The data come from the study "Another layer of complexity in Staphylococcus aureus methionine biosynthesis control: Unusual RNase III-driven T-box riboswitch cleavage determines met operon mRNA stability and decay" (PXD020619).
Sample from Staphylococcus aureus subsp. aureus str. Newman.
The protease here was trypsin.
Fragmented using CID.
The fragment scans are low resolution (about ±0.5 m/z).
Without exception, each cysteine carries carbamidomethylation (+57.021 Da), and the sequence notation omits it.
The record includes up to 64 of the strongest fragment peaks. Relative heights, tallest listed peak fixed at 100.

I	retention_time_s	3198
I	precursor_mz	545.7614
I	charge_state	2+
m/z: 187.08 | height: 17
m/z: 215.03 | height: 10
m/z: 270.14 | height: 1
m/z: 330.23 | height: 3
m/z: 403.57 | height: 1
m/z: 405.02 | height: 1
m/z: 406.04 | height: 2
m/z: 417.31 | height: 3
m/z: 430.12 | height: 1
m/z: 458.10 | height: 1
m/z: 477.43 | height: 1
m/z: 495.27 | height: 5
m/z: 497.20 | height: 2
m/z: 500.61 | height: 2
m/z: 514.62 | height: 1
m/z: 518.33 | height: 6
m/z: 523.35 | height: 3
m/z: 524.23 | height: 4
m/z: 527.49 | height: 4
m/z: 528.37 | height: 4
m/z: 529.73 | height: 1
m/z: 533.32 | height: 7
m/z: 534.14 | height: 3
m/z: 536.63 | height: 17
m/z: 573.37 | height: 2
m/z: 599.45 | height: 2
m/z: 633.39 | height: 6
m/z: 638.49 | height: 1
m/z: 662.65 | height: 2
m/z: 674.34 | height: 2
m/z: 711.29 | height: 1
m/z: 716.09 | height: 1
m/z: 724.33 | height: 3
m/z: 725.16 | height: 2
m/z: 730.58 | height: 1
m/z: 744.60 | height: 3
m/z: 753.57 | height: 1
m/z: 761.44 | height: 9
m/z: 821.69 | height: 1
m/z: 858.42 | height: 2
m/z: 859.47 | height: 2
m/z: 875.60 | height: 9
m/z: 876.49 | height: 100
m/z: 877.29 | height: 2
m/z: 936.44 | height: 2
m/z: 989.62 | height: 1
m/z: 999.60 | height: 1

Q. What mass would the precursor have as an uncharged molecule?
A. 1089.508 Da, obtained as 2 × (m/z − 1.00728).

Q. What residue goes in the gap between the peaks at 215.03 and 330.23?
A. For a gap of 115.20, the match is aspartate (D), with residue mass 115.03.

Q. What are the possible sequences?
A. TLDQDTFDK[+8.0142] (confidence 99%)

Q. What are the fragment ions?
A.
- 417.31: y3
- 518.33: y4
- 633.39: y5
- 761.44: y6
- 876.49: y7
- 495.27: y8 2+
- 215.03: b2
- 330.23: b3
- 573.37: b5
- 674.34: b6
- 936.44: b8
- 187.08: a2
- 536.63: p-H2O 2+
- 877.29: y7 iso1

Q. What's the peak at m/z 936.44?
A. That peak, m/z 936.44, is b8: the first 8 residues (TLDQDTFD), charge 1+.

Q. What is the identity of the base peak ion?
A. Peak at m/z 876.49, assigned y7: the last 7 residues (DQDTFDK), charge 1+.

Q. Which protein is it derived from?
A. Probable quinol oxidase subunit 2 (qoxA, Q99V36), residues 234 to 242.

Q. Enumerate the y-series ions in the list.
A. y3, y4, y5, y6, y7 and y8.